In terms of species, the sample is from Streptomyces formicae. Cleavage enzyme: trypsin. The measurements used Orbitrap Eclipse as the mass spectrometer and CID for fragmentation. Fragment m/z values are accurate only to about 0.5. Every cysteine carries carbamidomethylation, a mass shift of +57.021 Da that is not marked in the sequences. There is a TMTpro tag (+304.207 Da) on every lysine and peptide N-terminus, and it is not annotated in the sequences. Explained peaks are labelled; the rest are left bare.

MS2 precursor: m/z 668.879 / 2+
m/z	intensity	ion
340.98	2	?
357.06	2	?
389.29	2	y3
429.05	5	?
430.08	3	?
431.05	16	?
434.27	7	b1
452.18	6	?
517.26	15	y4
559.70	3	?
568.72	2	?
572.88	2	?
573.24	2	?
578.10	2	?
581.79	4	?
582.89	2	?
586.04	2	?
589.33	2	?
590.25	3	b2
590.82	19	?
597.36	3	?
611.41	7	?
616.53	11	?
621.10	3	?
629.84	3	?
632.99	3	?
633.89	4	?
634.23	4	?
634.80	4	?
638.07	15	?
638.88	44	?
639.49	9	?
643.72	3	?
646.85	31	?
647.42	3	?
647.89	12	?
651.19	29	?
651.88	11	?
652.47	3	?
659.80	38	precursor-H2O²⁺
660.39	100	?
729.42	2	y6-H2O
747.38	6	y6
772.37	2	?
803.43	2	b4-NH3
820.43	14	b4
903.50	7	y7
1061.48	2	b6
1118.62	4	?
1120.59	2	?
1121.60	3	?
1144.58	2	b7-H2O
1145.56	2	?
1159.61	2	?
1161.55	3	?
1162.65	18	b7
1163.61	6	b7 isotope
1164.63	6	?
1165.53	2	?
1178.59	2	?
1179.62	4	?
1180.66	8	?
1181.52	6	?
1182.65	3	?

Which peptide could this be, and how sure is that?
{"ERTEQITR": "99%"}

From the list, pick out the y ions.
y3, y4, y6 and y7.

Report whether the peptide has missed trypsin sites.
Total missed: 1 (after R2).

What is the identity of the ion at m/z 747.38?
It is y6 at m/z 747.38: the last 6 residues (TEQITR), charge 1+.

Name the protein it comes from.
Secreted protein (KY5_2687c, A0A291Q892), residues 133 to 140.